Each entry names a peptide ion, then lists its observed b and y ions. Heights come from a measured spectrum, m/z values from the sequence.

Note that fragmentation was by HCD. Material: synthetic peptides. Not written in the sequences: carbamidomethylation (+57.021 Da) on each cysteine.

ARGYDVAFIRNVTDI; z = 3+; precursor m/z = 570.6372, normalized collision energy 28
* 132.102,18 "y1"
* 247.129,26 "y2"
* 331.666,3 "b6^2+"
* 348.177,4 "y3"
* 367.185,3 "b7^2+"
* 563.257,14 "b5"
* 575.312,7 "b10^2+"
* 632.333,11 "b11^2+"
* 662.326,17 "b6"
* 681.867,28 "b12^2+"
* 717.389,7 "y6"
* 732.391,61 "b13^2+"
* 733.363,21 "b7"
* 789.905,100 "b14^2+"
* 830.473,7 "y7"
* 880.431,6 "b8"
* 977.541,9 "y8"
* 1048.579,2 "y9"

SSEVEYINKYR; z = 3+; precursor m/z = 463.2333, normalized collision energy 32
* 175.071,41 "b2"
* 175.119,24 "y1"
* 290.664,8 "y4^2+"
* 304.114,7 "b3"
* 338.182,29 "y2"
* 347.206,11 "y5^2+"
* 403.182,1 "b4"
* 428.737,50 "y6^2+"
* 466.277,25 "y3"
* 493.259,43 "y7^2+"
* 532.225,2 "b5"
* 542.793,59 "y8^2+"
* 580.320,100 "y4"
* 607.314,25 "y9^2+"
* 650.830,17 "y10^2+"
* 693.404,66 "y5"
* 856.468,65 "y6"
* 985.510,54 "y7"
* 1084.579,8 "y8"

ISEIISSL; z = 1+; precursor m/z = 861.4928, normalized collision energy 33
* 132.102,1 "y1"
* 201.123,18 "b2"
* 219.134,8 "y2"
* 306.166,5 "y3"
* 330.166,100 "b3"
* 419.250,3 "y4"
* 443.250,60 "b4"
* 556.334,5 "b5"
* 643.366,1 "b6"

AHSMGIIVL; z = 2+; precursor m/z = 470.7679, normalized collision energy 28
* 132.102,61 "y1"
* 209.103,5 "b2"
* 231.170,34 "y2"
* 296.135,3 "b3"
* 355.686,4 "b7^2+"
* 484.197,11 "b5"
* 597.281,95 "b6"
* 710.365,100 "b7"
* 809.434,28 "b8"

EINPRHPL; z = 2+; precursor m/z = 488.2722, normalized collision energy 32
* 132.102,6 "y1"
* 229.155,100 "y2"
* 243.134,19 "b2"
* 310.187,7 "y5^2+"
* 366.214,6 "y3"
* 367.209,15 "y6^2+"
* 374.198,5 "b6^2+"
* 422.725,9 "b7^2+"
* 423.751,7 "y7^2+"
* 522.315,4 "y4"
* 610.331,26 "b5"
* 619.367,77 "y5"
* 733.410,68 "y6"
* 747.390,49 "b6"
* 846.494,2 "y7"

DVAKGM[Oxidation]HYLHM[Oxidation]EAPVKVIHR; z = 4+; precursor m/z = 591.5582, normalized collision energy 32
* 156.593,2 "y2^2+"
* 175.119,55 "y1"
* 213.135,3 "y3^2+"
* 215.103,48 "b2"
* 262.669,18 "y4^2+"
* 286.140,10 "b3"
* 312.178,27 "y2"
* 326.716,27 "y5^2+"
* 378.179,17 "b7^2+"
* 424.777,32 "y7^2+"
* 425.262,85 "y3"
* 439.202,5 "b11^3+"
* 444.912,10 "y11^3+"
* 459.711,13 "b8^2+"
* 460.295,35 "y8^2+"
* 482.216,25 "b12^3+"
* 482.606,2 "y12^3+"
* 505.895,32 "b13^3+"
* 516.253,5 "b9^2+"
* 524.330,100 "y4"
* 524.817,5 "y9^2+"
* 536.961,7 "y13^3+"
* 582.647,8 "y14^3+"
* 584.782,15 "b10^2+"
* 598.334,23 "y10^2+"
* 618.292,5 "b6"
* 646.990,7 "b17^3+"
* 650.666,30 "y16^3+"
* 652.425,55 "y5"
* 666.864,33 "y11^2+"
* 693.364,20 "y17^3+"
* 717.043,40 "y18^3+"
* 722.821,13 "b12^2+"
* 723.406,18 "y12^2+"
* 730.371,5 "b19^3+"
* 755.350,13 "b7"
* 758.340,37 "b13^2+"
* 804.938,7 "y13^2+"
* 806.866,7 "b14^2+"
* 848.547,35 "y7"
* 856.400,15 "b15^2+"
* 919.584,5 "y8"
* 1031.498,3 "b9"

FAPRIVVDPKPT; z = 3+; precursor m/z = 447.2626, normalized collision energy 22
* 217.118,29 "y2"
* 219.113,44 "b2"
* 221.637,3 "y4^2+"
* 279.150,2 "y5^2+"
* 293.179,2 "b5^2+"
* 316.166,3 "b3"
* 328.684,1 "y6^2+"
* 342.713,9 "b6^2+"
* 345.213,2 "y3"
* 392.247,3 "b7^2+"
* 442.266,51 "y4"
* 449.761,5 "b8^2+"
* 472.267,2 "b4"
* 557.293,6 "y5"
* 561.338,100 "y10^2+"
* 562.335,9 "b10^2+"
* 585.351,4 "b5"
* 596.856,9 "y11^2+"
* 656.361,5 "y6"
* 684.419,31 "b6"
* 783.488,2 "b7"
* 898.515,2 "b8"

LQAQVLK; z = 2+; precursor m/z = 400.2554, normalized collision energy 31
* 147.113,20 "y1"
* 242.150,23 "b2"
* 260.197,31 "y2"
* 313.187,4 "b3"
* 359.265,20 "y3"
* 441.246,3 "b4"
* 487.324,7 "y4"
* 540.314,5 "b5"
* 558.361,100 "y5"
* 686.420,42 "y6"

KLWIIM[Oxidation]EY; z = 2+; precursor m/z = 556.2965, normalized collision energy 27
* 182.081,98 "y1"
* 242.186,20 "b2"
* 311.124,19 "y2"
* 327.721,7 "b5^2+"
* 401.238,32 "b6^2+"
* 428.266,36 "b3"
* 458.159,89 "y3"
* 465.760,5 "b7^2+"
* 541.350,76 "b4"
* 571.243,35 "y4"
* 654.434,100 "b5"
* 684.327,9 "y5"
* 801.469,58 "b6"
* 870.407,10 "y6"
* 930.512,74 "b7"

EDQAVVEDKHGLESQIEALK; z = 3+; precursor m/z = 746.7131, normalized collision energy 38
* 147.113,86 "y1"
* 245.077,22 "b2"
* 260.197,58 "y2"
* 331.234,72 "y3"
* 373.135,86 "b3"
* 444.173,53 "b4"
* 460.277,53 "y4"
* 543.241,6 "b5"
* 573.361,25 "y5"
* 612.833,56 "y11^2+"
* 676.880,22 "y12^2+"
* 701.419,11 "y6"
* 734.394,17 "y13^2+"
* 788.451,42 "y7"
* 798.915,17 "y14^2+"
* 848.449,36 "y15^2+"
* 897.983,19 "y16^2+"
* 917.494,28 "y8"
* 933.502,11 "y17^2+"
* 1030.578,17 "y9"
* 1087.599,100 "y10"
* 1224.658,56 "y11"
* 1467.780,6 "y13"

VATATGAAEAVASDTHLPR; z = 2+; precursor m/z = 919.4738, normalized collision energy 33
* 171.113,16 "b2"
* 175.119,6 "y1"
* 272.172,59 "y2"
* 343.198,10 "b4"
* 385.256,20 "y3"
* 444.245,5 "b5"
* 498.267,2 "y9^2+"
* 501.267,3 "b6"
* 522.315,12 "y4"
* 533.786,2 "y10^2+"
* 572.304,13 "b7"
* 598.307,3 "y11^2+"
* 623.362,53 "y5"
* 633.826,2 "y12^2+"
* 643.341,10 "b8"
* 697.855,9 "y14^2+"
* 738.389,13 "y6"
* 748.379,15 "y15^2+"
* 783.897,6 "y16^2+"
* 825.421,60 "y7"
* 834.421,9 "y17^2+"
* 843.421,12 "b10"
* 869.940,2 "y18^2+"
* 896.458,100 "y8"
* 995.527,74 "y9"
* 1066.564,87 "y10"
* 1195.607,74 "y11"
* 1266.644,75 "y12"
* 1337.681,24 "y13"
* 1394.702,59 "y14"
* 1453.692,5 "b16"
* 1495.750,28 "y15"
* 1566.787,11 "y16"

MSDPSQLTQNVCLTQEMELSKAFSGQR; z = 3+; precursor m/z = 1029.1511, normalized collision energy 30
* 175.119,20 "y1"
* 219.080,11 "b2"
* 303.178,5 "y2"
* 334.107,39 "b3"
* 360.199,16 "y3"
* 431.159,5 "b4"
* 440.735,5 "y8^2+"
* 447.231,41 "y4"
* 497.277,5 "y9^2+"
* 518.192,14 "b5"
* 561.799,5 "y10^2+"
* 594.299,52 "y5"
* 627.319,16 "y11^2+"
* 646.250,39 "b6"
* 665.337,80 "y6"
* 691.840,7 "y12^2+"
* 755.870,11 "y13^2+"
* 759.334,55 "b7"
* 793.432,34 "y7"
* 806.393,41 "y14^2+"
* 860.382,16 "b8"
* 862.935,18 "y15^2+"
* 880.464,82 "y8"
* 942.951,64 "y16^2+"
* 988.440,5 "b9"
* 992.485,32 "y17^2+"
* 1049.506,50 "y18^2+"
* 1113.536,43 "y19^2+"
* 1122.590,36 "y10"
* 1164.060,100 "y20^2+"
* 1201.552,5 "b11"
* 1220.602,48 "y21^2+"
* 1253.631,36 "y11"
* 1284.631,14 "y22^2+"
* 1328.147,14 "y23^2+"
* 1382.673,25 "y12"
* 1510.732,16 "y13"
* 1611.780,23 "y14"
* 1724.864,5 "y15"

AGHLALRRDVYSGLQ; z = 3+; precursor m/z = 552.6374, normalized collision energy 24
* 129.066,1 "b2"
* 147.076,54 "y1"
* 260.160,4 "y2"
* 266.125,3 "b3"
* 495.783,3 "b9^2+"
* 545.317,1 "b10^2+"
* 547.291,23 "y9^2+"
* 626.849,2 "b11^2+"
* 639.352,3 "y11^2+"
* 670.365,4 "b12^2+"
* 695.894,7 "y12^2+"
* 698.876,34 "b13^2+"
* 755.418,100 "b14^2+"
* 764.423,4 "y13^2+"

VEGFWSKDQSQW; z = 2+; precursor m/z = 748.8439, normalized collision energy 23
* 205.097,52 "y1"
* 229.118,71 "b2"
* 286.140,37 "b3"
* 333.156,23 "y2"
* 420.188,17 "y3"
* 433.208,42 "b4"
* 532.743,9 "y8^2+"
* 539.254,5 "b9^2+"
* 548.246,4 "y4"
* 582.770,13 "b10^2+"
* 606.278,4 "y9^2+"
* 619.287,35 "b5"
* 634.788,17 "y10^2+"
* 646.799,74 "b11^2+"
* 663.273,7 "y5"
* 699.310,12 "y11^2+"
* 706.320,8 "b6"
* 791.368,21 "y6"
* 834.414,7 "b7"
* 878.400,71 "y7"
* 949.441,9 "b8"
* 1064.480,100 "y8"
* 1077.500,28 "b9"
* 1164.532,32 "b10"
* 1211.548,9 "y9"
* 1268.569,50 "y10"
* 1292.591,36 "b11"
* 1397.612,2 "y11"